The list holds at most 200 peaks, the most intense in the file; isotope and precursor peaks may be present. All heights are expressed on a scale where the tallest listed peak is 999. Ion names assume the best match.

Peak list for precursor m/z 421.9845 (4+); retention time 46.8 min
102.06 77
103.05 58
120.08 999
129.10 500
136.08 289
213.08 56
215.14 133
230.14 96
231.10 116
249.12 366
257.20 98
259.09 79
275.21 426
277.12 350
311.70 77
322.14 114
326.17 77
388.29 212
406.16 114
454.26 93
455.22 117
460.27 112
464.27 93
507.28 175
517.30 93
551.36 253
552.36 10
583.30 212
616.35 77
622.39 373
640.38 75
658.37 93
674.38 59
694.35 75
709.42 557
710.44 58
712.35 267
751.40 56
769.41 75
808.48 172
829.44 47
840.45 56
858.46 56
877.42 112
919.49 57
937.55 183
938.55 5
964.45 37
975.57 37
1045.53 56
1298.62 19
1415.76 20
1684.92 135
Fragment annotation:
120.08 imm(F)
129.10 y1-H2O
136.08 imm(Y)
215.14 internal-IT
249.12 a2
257.20 y2-H2O
275.21 y2
277.12 b2
311.70 y5 2+
322.14 internal-SAY
388.29 y3
406.16 b3
460.27 y8-H2O 2+
551.36 y4
622.39 y5
640.38 y11 2+
709.42 y6
769.41 y13 2+
808.48 y7
877.42 b7
937.55 y8
938.55 y8 isotope
1045.53 b9-H2O
Peptide call: FEEITKEVSAYIKK (confident)
Modifications: none | Formula: C78H125N17O24 | Calculated monoisotopic mass: 1683.9083 Da | Intensity explained: 69% | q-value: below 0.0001 | Measured neutral mass: 1683.909 Da | Residues whose order the peaks leave open: I4-K6

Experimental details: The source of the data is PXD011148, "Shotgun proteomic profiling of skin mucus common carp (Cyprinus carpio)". The material is from Cyprinus carpio. Conditions of this sample: material: skin mucus; treatment: Ichthyophthirius multifiliis exposure by cohabitation; time: 9 days post-exposure; group: exposed 9 days. Enzyme used for proteolysis: trypsin. Acquisition was done on TripleTOF 5600.